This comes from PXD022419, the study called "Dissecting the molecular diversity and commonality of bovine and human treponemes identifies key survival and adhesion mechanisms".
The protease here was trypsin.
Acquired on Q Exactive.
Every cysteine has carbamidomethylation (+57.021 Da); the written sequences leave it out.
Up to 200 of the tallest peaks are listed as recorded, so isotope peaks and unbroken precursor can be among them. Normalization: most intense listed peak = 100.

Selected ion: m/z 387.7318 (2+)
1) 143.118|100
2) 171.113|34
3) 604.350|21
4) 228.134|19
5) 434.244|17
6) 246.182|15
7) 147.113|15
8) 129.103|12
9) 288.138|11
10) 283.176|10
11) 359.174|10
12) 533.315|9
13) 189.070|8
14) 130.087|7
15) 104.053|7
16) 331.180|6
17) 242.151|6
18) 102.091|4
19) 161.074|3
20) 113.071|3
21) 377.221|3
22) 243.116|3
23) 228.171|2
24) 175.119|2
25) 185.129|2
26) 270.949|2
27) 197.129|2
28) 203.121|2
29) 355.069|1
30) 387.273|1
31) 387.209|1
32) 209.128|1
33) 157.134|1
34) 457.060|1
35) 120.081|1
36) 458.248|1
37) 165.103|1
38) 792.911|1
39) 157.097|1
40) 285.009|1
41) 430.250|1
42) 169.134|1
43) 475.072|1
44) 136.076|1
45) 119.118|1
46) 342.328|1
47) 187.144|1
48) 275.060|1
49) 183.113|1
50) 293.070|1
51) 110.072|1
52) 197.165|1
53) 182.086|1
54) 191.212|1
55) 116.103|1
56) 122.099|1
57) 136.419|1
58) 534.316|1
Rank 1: GLAVGMVK 0.99
PTMs: none | Formula: C34H63N9O9S | Calculated mass: 773.4469 Da | Mass error: +2.7 ppm | Intensity explained: 85% | Cleavages seen: 6 of 7 | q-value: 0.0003 | Protein match: Cation/H+ exchanger transmembrane domain-containing protein (HMPREF9195_01599, A0AA87NQ32) | Location: 372-379 | Neutral mass: 773.449 Da | Stretches of unproven order: G1-L2
Peak labels:
104.053 → imm(M)
129.103 → y1-H2O
130.087 → y1-NH3
143.118 → a2
147.113 → y1
157.097 → int VG
157.134 → int LA-CO
161.074 → int GM-CO
171.113 → b2
185.129 → int LA
189.070 → int GM
228.134 → int AVG
228.171 → y2-H2O
242.151 → b3
246.182 → y2
288.138 → int VGM
359.174 → int AVGM
377.221 → y3
387.209 → int VGMV
434.244 → y4
533.315 → y5
534.316 → y5 13C
604.350 → y6